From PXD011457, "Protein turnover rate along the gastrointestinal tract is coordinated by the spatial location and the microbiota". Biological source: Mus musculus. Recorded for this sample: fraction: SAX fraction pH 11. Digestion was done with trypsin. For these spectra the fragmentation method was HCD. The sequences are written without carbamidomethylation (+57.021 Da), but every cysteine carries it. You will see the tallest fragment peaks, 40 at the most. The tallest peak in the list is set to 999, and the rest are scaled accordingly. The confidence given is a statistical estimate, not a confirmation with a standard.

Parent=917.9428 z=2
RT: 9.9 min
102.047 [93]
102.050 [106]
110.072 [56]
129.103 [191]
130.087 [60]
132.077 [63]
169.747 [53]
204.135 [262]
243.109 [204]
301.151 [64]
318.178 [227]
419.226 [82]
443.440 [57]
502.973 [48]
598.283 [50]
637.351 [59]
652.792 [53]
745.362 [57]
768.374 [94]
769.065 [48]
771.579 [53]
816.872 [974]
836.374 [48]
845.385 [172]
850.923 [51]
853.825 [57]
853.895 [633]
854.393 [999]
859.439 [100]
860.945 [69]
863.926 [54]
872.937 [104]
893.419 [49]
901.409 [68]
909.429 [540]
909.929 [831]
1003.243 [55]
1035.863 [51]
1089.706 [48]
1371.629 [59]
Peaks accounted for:
909.929 precursor-NH3^2+ iso1
909.429 precursor-NH3^2+
204.135 y2
318.178 y3
243.109 b2
129.103 y1-H2O
419.226 y4
301.151 y3-NH3
130.087 y1-NH3
637.351 b5-NH3
893.419 y9
836.374 b15-NH3^2+
First choice: NQVRRCQGGSCITNGK (0.90)
Mods: only the fixed ones
Calculated monoisotopic mass: 1833.8686 Da
Cleavages seen: 5 of 15
Taxon: Mus musculus
Observed mass: 1833.871 Da